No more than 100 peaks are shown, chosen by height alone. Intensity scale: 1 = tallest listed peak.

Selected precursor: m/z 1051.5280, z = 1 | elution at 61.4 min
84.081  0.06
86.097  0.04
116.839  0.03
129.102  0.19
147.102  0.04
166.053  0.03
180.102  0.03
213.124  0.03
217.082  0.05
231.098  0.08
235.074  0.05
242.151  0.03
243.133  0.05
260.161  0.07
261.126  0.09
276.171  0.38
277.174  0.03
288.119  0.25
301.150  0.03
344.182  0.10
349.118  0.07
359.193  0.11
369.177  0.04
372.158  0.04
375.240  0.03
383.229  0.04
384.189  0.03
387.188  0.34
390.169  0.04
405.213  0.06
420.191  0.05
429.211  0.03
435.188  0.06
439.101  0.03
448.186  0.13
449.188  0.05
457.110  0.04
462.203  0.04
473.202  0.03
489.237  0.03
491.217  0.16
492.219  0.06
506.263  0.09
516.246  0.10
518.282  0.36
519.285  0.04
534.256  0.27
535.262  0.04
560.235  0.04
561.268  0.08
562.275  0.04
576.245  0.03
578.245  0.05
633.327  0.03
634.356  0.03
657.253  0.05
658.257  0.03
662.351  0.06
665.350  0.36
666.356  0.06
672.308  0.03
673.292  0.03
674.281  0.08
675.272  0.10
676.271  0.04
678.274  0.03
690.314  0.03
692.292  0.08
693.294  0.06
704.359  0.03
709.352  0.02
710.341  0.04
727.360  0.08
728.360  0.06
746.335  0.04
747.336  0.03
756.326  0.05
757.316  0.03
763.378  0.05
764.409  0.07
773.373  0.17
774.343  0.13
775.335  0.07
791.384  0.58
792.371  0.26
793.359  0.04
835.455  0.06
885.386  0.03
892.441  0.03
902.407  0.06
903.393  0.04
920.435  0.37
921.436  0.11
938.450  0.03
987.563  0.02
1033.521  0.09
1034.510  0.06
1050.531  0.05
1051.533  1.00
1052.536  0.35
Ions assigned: 84.081 (K-NH3 immonium); 86.097 (L/I immonium); 217.082 (b2); 243.133 (y2-H2O); 276.171 (internal-FK); 277.174 (internal-FK M+1); 288.119 (b3); 359.193 (a4); 369.177 (b4-H2O); 375.240 (internal-VFK); 387.188 (b4); 405.213 (internal-FKE); 506.263 (a5); 516.246 (b5-H2O); 518.282 (y4); 519.285 (y4 M+1); 534.256 (b5); 535.262 (b5 M+1); 634.356 (a6); 662.351 (b6); 665.350 (y5); 666.356 (y5 M+1); 835.455 (y7); 892.441 (a8); 920.435 (b8); 921.436 (b8 M+1); 1033.521 (p-H2O); 1034.510 (p-NH3); 1051.533 (p); 1052.536 (p M+1)
Hits: {"SEAVFKEEL": 0.99}
Mods: none
Chemical formula: C47H74N10O17
Precursor error: -2.5 ppm
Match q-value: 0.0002
From protein: Centrosomal protein of 104 kDa (CEP104, O60308)
Residues: 816-824
Species: Homo sapiens
Apparently also in the isolation window: TEIM(+15.99)SNVQL (1+, m/z 1050.51): 231.098 (b2); 260.161 (y2); 344.182 (b3); 491.217 (b4); 578.245 (b5); 692.292 (b6)

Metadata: The sample was sourced from Homo sapiens. The study asks how the aminopeptidase ERAP2 shapes the peptide repertoire presented by HLA-B*40:02, an MHC class I allele linked to ankylosing spondylitis. HLA-B*40:02-bound peptides from wild-type and CRISPR ERAP2-knockout C1R-B*40:02 transfectant cells were compared by label-free quantitative LC-MS/MS, with three independent preparations per cell line. Sample details: strain: HMy2.C1R transfected with HLA-B*40:02; material: B lymphoblastoid cells; extract: HLA class I-bound peptides (W6/32 immunoaffinity, acid elution). Was there a digestion step? No, the peptides were measured without protease treatment. Acquired on Q Exactive with HCD.